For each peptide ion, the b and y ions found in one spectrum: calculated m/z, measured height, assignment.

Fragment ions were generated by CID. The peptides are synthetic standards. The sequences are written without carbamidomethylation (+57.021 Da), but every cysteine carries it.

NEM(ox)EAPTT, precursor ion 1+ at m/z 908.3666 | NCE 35
318.166, 3 [y3]
389.203, 2 [y4]
391.128, 8 [b3]
518.246, 1 [y5]
520.171, 9 [b4]
591.208, 100 [b5]
665.281, 3 [y6]
688.261, 3 [b6]
789.308, 14 [b7]
794.324, 1 [y7]

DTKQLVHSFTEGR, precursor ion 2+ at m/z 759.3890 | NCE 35
217.082, 1 [b2]
232.140, 6 [y2]
343.198, 1 [b6 2+]
345.177, 3 [b3]
361.183, 2 [y3]
417.199, 1 [y7 2+]
455.243, 6 [b8 2+]
462.231, 6 [y4]
473.235, 9 [b4]
523.275, 1 [y9 2+]
579.301, 4 [b10 2+]
586.320, 7 [b5]
587.304, 12 [y10 2+]
609.299, 11 [y5]
643.822, 2 [b11 2+]
651.352, 31 [y11 2+]
672.333, 8 [b12 2+]
685.388, 17 [b6]
696.331, 45 [y6]
701.875, 100 [y12 2+]
822.447, 24 [b7]
833.390, 100 [y7]
909.479, 7 [b8]
932.458, 54 [y8]
1045.542, 42 [y9]
1056.547, 13 [b9]
1157.595, 4 [b10]
1173.601, 23 [y10]
1286.638, 12 [b11]
1301.696, 1 [y11]
1343.659, 2 [b12]

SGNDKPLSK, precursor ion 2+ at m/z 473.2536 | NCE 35
145.061, 5 [b2]
147.113, 14 [y1]
234.145, 29 [y2]
259.104, 8 [b3]
286.692, 3 [y5 2+]
300.143, 2 [b6 2+]
344.205, 5 [y6 2+]
347.229, 11 [y3]
374.131, 57 [b4]
400.201, 11 [b8 2+]
401.227, 84 [y7 2+]
429.738, 41 [y8 2+]
444.282, 100 [y4]
502.226, 9 [b5]
572.377, 68 [y5]
599.278, 6 [b6]
687.404, 36 [y6]
712.362, 40 [b7]
799.394, 48 [b8]
801.446, 11 [y7]
858.468, 1 [y8]

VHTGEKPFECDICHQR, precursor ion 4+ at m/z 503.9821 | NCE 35
147.417, 1 [y3 3+]
152.092, 1 [y2 2+]
175.119, 3 [y1]
198.106, 1 [b4 2+]
218.119, 1 [b6 3+]
237.135, 20 [b2]
238.455, 2 [y5 3+]
250.470, 1 [b7 3+]
276.798, 1 [y6 3+]
299.492, 2 [b8 3+]
300.637, 2 [y4 2+]
303.178, 4 [y2]
326.674, 3 [b6 2+]
330.141, 1 [y7 3+]
338.182, 3 [b3]
357.179, 20 [y5 2+]
373.155, 2 [y8 3+]
375.201, 2 [b7 2+]
395.204, 2 [b4]
395.850, 1 [b10 3+]
414.693, 2 [y6 2+]
422.178, 2 [y9 3+]
434.192, 3 [b11 3+]
440.236, 16 [y3]
448.735, 1 [b8 2+]
454.529, 24 [y10 3+]
471.887, 5 [b12 3+]
513.256, 2 [b9 2+]
524.246, 2 [b5]
525.231, 1 [b13 3+]
540.242, 2 [y12 3+]
559.229, 17 [y8 2+]
559.249, 17 [y13 3+]
570.917, 1 [b14 3+]
593.271, 100 [b10 2+]
600.267, 8 [y4]
613.603, 1 [b15 3+]
632.763, 10 [y9 2+]
638.618, 4 [y15 3+]
650.785, 7 [b11 2+]
652.341, 4 [b6]
681.290, 22 [y10 2+]
707.327, 3 [b12 2+]
713.351, 1 [y5]
745.337, 3 [y11 2+]
749.394, 1 [b7]
787.342, 1 [b13 2+]
809.859, 1 [y12 2+]
828.378, 1 [y6]
838.369, 3 [y13 2+]
855.872, 1 [b14 2+]
888.893, 1 [y14 2+]
896.462, 1 [b8]
919.901, 1 [b15 2+]
957.423, 1 [y15 2+]
988.409, 1 [y7]
1025.505, 1 [b9]
1117.451, 1 [y8]
1413.647, 1 [b12]

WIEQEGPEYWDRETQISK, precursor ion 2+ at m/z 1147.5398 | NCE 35
347.229, 4 [y3]
429.213, 3 [b3]
475.287, 5 [y4]
557.272, 6 [b4]
576.335, 11 [y5]
686.314, 20 [b5]
705.378, 4 [y6]
743.336, 10 [b6]
776.376, 2 [y12 2+]
795.355, 2 [b12 2+]
804.886, 21 [y13 2+]
840.389, 3 [b7]
861.479, 100 [y7]
869.408, 9 [y14 2+]
910.400, 7 [b14 2+]
933.437, 35 [y15 2+]
969.431, 12 [b8]
974.429, 22 [b15 2+]
976.506, 27 [y8]
997.958, 54 [y16 2+]
1030.971, 32 [b16 2+]
1054.500, 15 [y17 2+]
1074.487, 32 [b17 2+]
1132.495, 6 [b9]
1162.585, 19 [y9]
1318.574, 8 [b10]
1325.648, 41 [y10]
1433.601, 35 [b11]
1454.691, 4 [y11]
1551.744, 36 [y12]
1589.702, 10 [b12]
1608.765, 94 [y13]
1718.745, 20 [b13]
1737.808, 15 [y14]
1819.792, 9 [b14]
1865.866, 5 [y15]
1947.851, 19 [b15]
1994.909, 6 [y16]

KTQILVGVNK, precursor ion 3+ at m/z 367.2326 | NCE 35
115.579, 1 [b2 2+]
131.081, 1 [y2 2+]
147.113, 5 [y1]
209.126, 6 [y4 2+]
230.150, 1 [b2]
236.150, 4 [b4 2+]
258.661, 35 [y5 2+]
261.156, 7 [y2]
292.692, 83 [b5 2+]
315.203, 6 [y6 2+]
342.226, 58 [b6 2+]
358.208, 40 [b3]
360.224, 8 [y3]
417.246, 71 [y4]
420.271, 1 [b8 2+]
435.774, 1 [y8 2+]
471.293, 58 [b4]
477.293, 1 [b9 2+]
486.298, 3 [y9 2+]
516.314, 100 [y5]
584.377, 36 [b5]
629.398, 5 [y6]
683.445, 4 [b6]
740.466, 1 [b7]
742.482, 1 [y7]

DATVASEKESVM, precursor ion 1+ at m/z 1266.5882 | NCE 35
458.225, 3 [b5]
545.257, 4 [b6]
593.296, 13 [y5]
674.299, 7 [b7]
722.339, 4 [y6]
802.394, 6 [b8]
809.371, 13 [y7]
880.408, 11 [y8]
931.437, 76 [b9]
979.477, 2 [y9]
1018.469, 42 [b10]
1080.524, 4 [y10]
1117.537, 100 [b11]
1151.561, 18 [y11]

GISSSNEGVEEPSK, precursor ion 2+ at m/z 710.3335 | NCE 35
234.145, 3 [y2]
258.145, 5 [b3]
331.198, 67 [y3]
345.177, 1 [b4]
373.190, 1 [y7 2+]
432.209, 3 [b5]
437.711, 1 [y8 2+]
460.240, 40 [y4]
494.733, 1 [y9 2+]
538.249, 5 [y10 2+]
546.252, 3 [b6]
581.765, 7 [y11 2+]
589.283, 64 [y5]
625.281, 100 [y12 2+]
675.294, 16 [b7]
681.823, 1 [y13 2+]
688.351, 12 [y6]
732.316, 2 [b8]
745.373, 70 [y7]
831.384, 18 [b9]
874.415, 24 [y8]
960.427, 25 [b10]
988.458, 30 [y9]
1075.490, 23 [y10]
1089.469, 49 [b11]
1162.522, 21 [y11]
1186.522, 1 [b12]
1249.554, 24 [y12]
1273.554, 4 [b13]

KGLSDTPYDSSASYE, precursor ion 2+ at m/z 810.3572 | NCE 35
299.208, 2 [b3]
311.124, 40 [y2]
350.187, 1 [b7 2+]
386.240, 2 [b4]
398.156, 24 [y3]
469.193, 9 [y4]
489.232, 1 [b9 2+]
501.267, 12 [b5]
556.225, 11 [y5]
576.264, 4 [b11 2+]
602.314, 88 [b6]
643.257, 16 [y6]
655.299, 31 [b13 2+]
699.367, 3 [b7]
736.831, 66 [b14 2+]
758.284, 14 [y7]
862.430, 30 [b8]
921.347, 2 [y8]
977.457, 35 [b9]
1018.400, 80 [y9]
1064.490, 27 [b10]
1119.448, 13 [y10]
1151.521, 29 [b11]
1222.559, 100 [b12]
1234.475, 3 [y11]
1309.591, 89 [b13]
1321.507, 5 [y12]
1434.591, 1 [y13]
1472.654, 9 [b14]
1491.612, 1 [y14]

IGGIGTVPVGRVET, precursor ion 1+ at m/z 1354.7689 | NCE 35
398.240, 1 [b5]
499.287, 1 [b6]
504.278, 1 [y4]
561.299, 2 [y5]
598.356, 1 [b7]
660.367, 1 [y6]
695.409, 2 [b8]
757.420, 11 [y7]
794.477, 1 [b9]
851.499, 1 [b10]
856.489, 7 [y8]
957.536, 2 [y9]
1007.600, 20 [b11]
1014.558, 6 [y10]
1106.668, 7 [b12]
1127.642, 3 [y11]
1184.663, 16 [y12]
1235.711, 100 [b13]
1241.685, 3 [y13]

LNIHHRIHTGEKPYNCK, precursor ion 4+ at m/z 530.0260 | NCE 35
211.097, 5 [y3 2+]
228.134, 19 [b2]
270.471, 2 [y6 3+]
295.512, 2 [b7 3+]
307.143, 5 [y2]
308.172, 1 [b5 2+]
313.485, 1 [y7 3+]
332.492, 2 [y8 3+]
341.155, 63 [y5 2+]
341.198, 63 [b8 3+]
341.218, 63 [b3]
366.175, 2 [y9 3+]
374.881, 4 [b9 3+]
386.222, 12 [b6 2+]
393.888, 4 [b10 3+]
405.202, 8 [y6 2+]
411.861, 4 [y10 3+]
421.186, 12 [y3]
436.902, 6 [b11 3+]
442.764, 11 [b7 2+]
449.556, 4 [y11 3+]
469.724, 10 [y7 2+]
478.277, 19 [b4]
479.600, 24 [b12 3+]
498.234, 50 [y8 2+]
501.589, 63 [y12 3+]
511.294, 27 [b8 2+]
511.951, 81 [b13 3+]
547.276, 61 [y13 3+]
548.758, 22 [y9 2+]
566.306, 12 [b14 3+]
584.250, 22 [y4]
590.328, 6 [b10 2+]
592.962, 100 [y14 3+]
604.320, 3 [b15 3+]
615.336, 12 [b5]
617.288, 14 [y10 2+]
630.657, 82 [y15 3+]
654.850, 59 [b11 2+]
657.664, 21 [b16 3+]
668.671, 55 [y16 3+]
673.830, 13 [y11 2+]
681.302, 65 [y5]
718.897, 72 [b12 2+]
751.880, 6 [y12 2+]
767.423, 3 [b13 2+]
771.437, 3 [b6]
809.397, 3 [y6]
820.410, 11 [y13 2+]
884.521, 5 [b7]
938.440, 1 [y7]
945.481, 5 [y15 2+]
995.461, 2 [y8]
1021.580, 2 [b8]
1096.509, 2 [y9]

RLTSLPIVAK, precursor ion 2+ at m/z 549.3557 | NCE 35
218.150, 30 [y2]
264.181, 1 [y5 2+]
270.192, 1 [b2]
317.218, 25 [y3]
320.723, 1 [y6 2+]
334.708, 23 [b6 2+]
364.239, 1 [y7 2+]
371.240, 1 [b3]
391.250, 6 [b7 2+]
430.302, 2 [y4]
440.784, 17 [b8 2+]
458.272, 3 [b4]
471.305, 1 [y9 2+]
476.303, 4 [b9 2+]
527.355, 23 [y5]
571.356, 44 [b5]
640.439, 1 [y6]
668.409, 2 [b6]
727.471, 2 [y7]
781.493, 97 [b7]
828.519, 2 [y8]
880.561, 100 [b8]
941.603, 7 [y9]
951.599, 61 [b9]

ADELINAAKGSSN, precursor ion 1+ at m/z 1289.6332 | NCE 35
429.198, 7 [b4]
492.241, 53 [y5]
542.282, 7 [b5]
563.278, 38 [y6]
634.315, 27 [y7]
656.325, 9 [b6]
727.362, 43 [b7]
748.358, 52 [y8]
798.399, 73 [b8]
861.442, 19 [y9]
926.494, 18 [b9]
974.527, 26 [y10]
983.516, 73 [b10]
1070.548, 77 [b11]
1103.569, 100 [y11]
1157.580, 55 [b12]
1218.596, 5 [y12]

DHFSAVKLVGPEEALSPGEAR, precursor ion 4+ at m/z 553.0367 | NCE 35
175.119, 1 [y1]
188.103, 1 [y3 2+]
244.100, 1 [b4 2+]
246.156, 4 [y2]
253.093, 3 [b2]
262.470, 1 [b7 3+]
265.140, 27 [y5 2+]
279.619, 1 [b5 2+]
300.164, 3 [b8 3+]
308.656, 16 [y6 2+]
329.153, 1 [b6 2+]
333.187, 1 [b9 3+]
352.194, 1 [b10 3+]
365.198, 2 [y7 2+]
375.199, 2 [y3]
384.545, 1 [b11 3+]
393.201, 1 [b7 2+]
400.162, 2 [b3]
427.559, 4 [b12 3+]
432.220, 11 [y4]
449.743, 3 [b8 2+]
465.238, 2 [y9 2+]
487.194, 2 [b4]
494.253, 47 [b14 3+]
499.277, 12 [b9 2+]
518.282, 2 [y15 3+]
527.788, 5 [b10 2+]
529.273, 70 [y5]
531.947, 21 [b15 3+]
558.231, 1 [b5]
576.314, 1 [b11 2+]
578.286, 1 [y11 2+]
593.309, 2 [b17 3+]
603.995, 2 [y18 3+]
606.796, 3 [y12 2+]
612.316, 2 [b18 3+]
616.305, 45 [y6]
640.835, 5 [b12 2+]
653.018, 3 [y19 3+]
655.330, 3 [b19 3+]
656.331, 3 [y13 2+]
657.299, 9 [b6]
679.009, 10 [b20 3+]
698.704, 1 [y20 3+]
705.357, 31 [b13 2+]
729.389, 9 [y7]
740.875, 100 [b14 2+]
776.920, 1 [y15 2+]
785.394, 2 [b7]
797.417, 55 [b15 2+]
800.426, 1 [y8]
840.933, 32 [b16 2+]
861.973, 1 [y17 2+]
889.460, 1 [b17 2+]
898.478, 1 [b8]
905.489, 1 [y18 2+]
929.469, 1 [y9]
982.492, 1 [b19 2+]
997.547, 1 [b9]
1018.010, 1 [b20 2+]
1054.568, 1 [b10]
1058.511, 1 [y10]
1311.654, 1 [y13]
1480.743, 1 [b14]